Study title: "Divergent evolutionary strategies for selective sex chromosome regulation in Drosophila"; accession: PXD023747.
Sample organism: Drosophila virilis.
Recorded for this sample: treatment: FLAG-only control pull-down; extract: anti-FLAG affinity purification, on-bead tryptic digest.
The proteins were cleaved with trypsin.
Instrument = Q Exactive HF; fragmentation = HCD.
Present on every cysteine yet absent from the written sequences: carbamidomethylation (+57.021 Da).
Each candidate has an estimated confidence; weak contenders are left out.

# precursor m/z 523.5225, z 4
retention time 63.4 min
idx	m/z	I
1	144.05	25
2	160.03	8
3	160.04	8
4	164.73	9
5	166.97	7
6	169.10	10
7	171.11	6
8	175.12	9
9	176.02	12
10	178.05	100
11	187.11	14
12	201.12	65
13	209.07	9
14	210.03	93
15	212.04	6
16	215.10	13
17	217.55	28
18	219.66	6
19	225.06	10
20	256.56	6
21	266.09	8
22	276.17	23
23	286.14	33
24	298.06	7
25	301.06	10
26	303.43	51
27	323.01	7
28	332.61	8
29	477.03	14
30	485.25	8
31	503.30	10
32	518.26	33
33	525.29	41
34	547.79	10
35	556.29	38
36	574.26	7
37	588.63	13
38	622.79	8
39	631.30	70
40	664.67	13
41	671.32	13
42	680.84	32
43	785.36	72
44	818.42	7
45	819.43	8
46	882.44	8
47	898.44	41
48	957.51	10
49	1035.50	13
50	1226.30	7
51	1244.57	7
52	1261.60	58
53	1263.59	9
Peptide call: VDLGAFKVPEHLNDAYFR, probability 99%
Matched intensity: 46%; Backbone bonds with an ion: 12 of 17; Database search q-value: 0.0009; From protein: Large ribosomal subunit protein eL6 (Dvir\GJ24129, B4M101); Taxon: Drosophila virilis; Order not fixed by the main ion series: G4-A5, F6-K7, P9-E10, N13-D14, Y16-F17
Fragment assignments: int(LG) = 171.11; y1 = 175.12; a2 = 187.11; b2 = 215.10; int(FK) = 276.17; int(DLG) = 286.14; y3 = 485.25; y8(2+) = 518.26; y4 = 556.29; y9-17(2+) = 574.26; y15(3+) = 588.63; y10-17(2+) = 622.79; y10(2+) = 631.30; y17(3+) = 664.67; y11(2+) = 680.84; y6 = 785.36; y13(2+) = 818.42; y15(2+) = 882.44; y7 = 898.44; y8 = 1035.50; y10-17 = 1244.57; y10 = 1261.60